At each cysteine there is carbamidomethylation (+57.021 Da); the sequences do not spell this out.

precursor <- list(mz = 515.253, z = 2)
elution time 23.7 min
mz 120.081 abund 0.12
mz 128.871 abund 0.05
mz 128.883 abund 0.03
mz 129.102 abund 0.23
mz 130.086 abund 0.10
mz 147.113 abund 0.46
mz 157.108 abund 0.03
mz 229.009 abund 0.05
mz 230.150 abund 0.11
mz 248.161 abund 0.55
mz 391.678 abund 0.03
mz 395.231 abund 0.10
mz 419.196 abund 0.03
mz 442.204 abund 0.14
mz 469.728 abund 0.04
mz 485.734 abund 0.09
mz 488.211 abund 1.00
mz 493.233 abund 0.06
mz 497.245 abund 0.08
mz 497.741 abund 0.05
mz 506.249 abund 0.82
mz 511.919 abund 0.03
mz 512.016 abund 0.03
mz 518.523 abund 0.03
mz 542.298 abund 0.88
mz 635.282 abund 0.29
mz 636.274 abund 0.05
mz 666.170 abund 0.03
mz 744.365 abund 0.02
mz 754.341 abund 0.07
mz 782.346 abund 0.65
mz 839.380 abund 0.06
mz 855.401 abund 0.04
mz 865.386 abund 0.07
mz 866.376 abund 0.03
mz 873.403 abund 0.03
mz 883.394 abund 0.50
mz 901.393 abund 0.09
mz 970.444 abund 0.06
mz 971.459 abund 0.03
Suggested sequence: RESDFFTK (prob. 99%)
PTMs: none
Chemical formula: C46H68N12O15
Explained intensity: 86%
Precursor neutral mass: 1028.491 Da
Annotated peaks: immonium F (120.081); y1-H2O (129.102); y1-NH3 (130.086); y1 (147.113); y2-H2O (230.150); y2 (248.161); b6++ (391.678); y3 (395.231); b7++ (442.204); b4 (488.211); precursor-H2O++ (506.249); y4 (542.298); b5 (635.282); y6 (744.365); b6 (782.346); y7-H2O (855.401); b7-H2O (865.386); b7-NH3 (866.376); y7 (873.403); b7 (883.394)

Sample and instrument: The sample: run type: standard. Fragmentation technique: HCD. Origin: chemical peptide synthesis.